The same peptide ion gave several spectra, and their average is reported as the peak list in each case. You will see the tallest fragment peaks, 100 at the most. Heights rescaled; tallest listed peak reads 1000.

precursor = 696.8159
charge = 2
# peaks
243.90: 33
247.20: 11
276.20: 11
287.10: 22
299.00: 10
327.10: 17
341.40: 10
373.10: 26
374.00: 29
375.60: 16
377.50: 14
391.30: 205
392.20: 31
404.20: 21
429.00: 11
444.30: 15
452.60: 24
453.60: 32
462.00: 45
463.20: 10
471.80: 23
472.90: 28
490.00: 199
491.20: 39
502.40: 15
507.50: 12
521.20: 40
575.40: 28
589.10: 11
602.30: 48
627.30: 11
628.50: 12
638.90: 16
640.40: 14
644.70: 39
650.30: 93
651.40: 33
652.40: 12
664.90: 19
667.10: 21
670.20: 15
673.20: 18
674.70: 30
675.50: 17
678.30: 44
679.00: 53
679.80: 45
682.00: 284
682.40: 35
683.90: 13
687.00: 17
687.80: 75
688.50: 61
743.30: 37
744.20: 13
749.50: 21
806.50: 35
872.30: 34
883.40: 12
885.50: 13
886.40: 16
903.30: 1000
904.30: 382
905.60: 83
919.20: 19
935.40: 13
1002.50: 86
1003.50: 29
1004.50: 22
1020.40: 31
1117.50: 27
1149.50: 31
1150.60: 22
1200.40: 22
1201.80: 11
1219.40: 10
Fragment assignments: [(521.20, "y5"), (650.30, "y6"), (749.50, "y7"), (806.50, "y8"), (903.30, "y9"), (1002.50, "y10"), (1149.50, "y11"), (575.40, "y11^2"), (243.90, "b2"), (391.30, "b3"), (490.00, "b4"), (743.30, "b7"), (872.30, "b8"), (1117.50, "b11"), (373.10, "b3-H2O"), (374.00, "b3-NH3"), (1200.40, "b12-H2O"), (687.80, "precursor-H2O^2"), (392.20, "b3 13C"), (651.40, "y6 13C"), (744.20, "b7 13C"), (904.30, "y9 13C"), (1003.50, "y10 13C"), (1150.60, "y11 13C")]
Suggested sequence: NEM(+15.99)VPGVEGGMTR
Estimated probability: 0.99
Intensity explained: 63% | From protein: Aconitate hydratase A (acnA, P25516) | Location: 728-740 | Stretches of unproven order: N1-E2, G9-M11, T12-R13

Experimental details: The sample comes from Escherichia coli. Note that fragmentation was by CID. Fragment masses are of low resolution, good to about 0.5 m/z.